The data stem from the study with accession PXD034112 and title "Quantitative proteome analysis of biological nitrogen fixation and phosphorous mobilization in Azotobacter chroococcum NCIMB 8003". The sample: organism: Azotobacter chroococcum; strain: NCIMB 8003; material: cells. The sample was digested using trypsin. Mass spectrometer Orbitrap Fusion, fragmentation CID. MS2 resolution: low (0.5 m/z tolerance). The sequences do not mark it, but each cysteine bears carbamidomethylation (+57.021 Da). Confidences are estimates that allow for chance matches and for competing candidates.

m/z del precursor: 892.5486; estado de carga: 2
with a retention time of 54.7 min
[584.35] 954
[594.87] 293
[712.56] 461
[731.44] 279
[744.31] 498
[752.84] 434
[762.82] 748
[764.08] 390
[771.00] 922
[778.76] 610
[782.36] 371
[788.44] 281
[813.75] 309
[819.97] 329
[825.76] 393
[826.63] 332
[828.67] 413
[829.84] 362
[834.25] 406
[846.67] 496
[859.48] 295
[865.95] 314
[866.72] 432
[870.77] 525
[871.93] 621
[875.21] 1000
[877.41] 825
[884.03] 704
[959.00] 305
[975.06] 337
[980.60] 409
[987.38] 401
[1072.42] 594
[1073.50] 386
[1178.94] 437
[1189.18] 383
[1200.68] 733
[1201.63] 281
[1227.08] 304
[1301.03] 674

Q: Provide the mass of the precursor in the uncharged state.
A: It is 1783.083 Da, since (m/z − 1.00728) × 2 gives that value.

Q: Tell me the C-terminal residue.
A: Lysine [K].

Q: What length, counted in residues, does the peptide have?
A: The peptide is 17 residues long.

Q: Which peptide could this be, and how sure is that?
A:
* KDQIVKNLTGGVASLIK (99%)

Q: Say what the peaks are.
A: 584.35 [b_5] | 712.56 [b_6] | 744.31 [y_8] | 771.00 [y_15 2+] | 828.67 [y_16 2+] | 1072.42 [y_11] | 1073.50 [y_11 isotope] | 1200.68 [y_12] | 1201.63 [y_12 isotope]

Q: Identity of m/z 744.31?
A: The ion at m/z 744.31 is y_8, corresponding to the last 8 residues (GGVASLIK), charge 1+.

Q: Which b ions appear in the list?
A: b5 and b6.

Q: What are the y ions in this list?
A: y8, y11, y12, y15 and y16.

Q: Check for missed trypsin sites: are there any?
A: 2, after K1 and K6.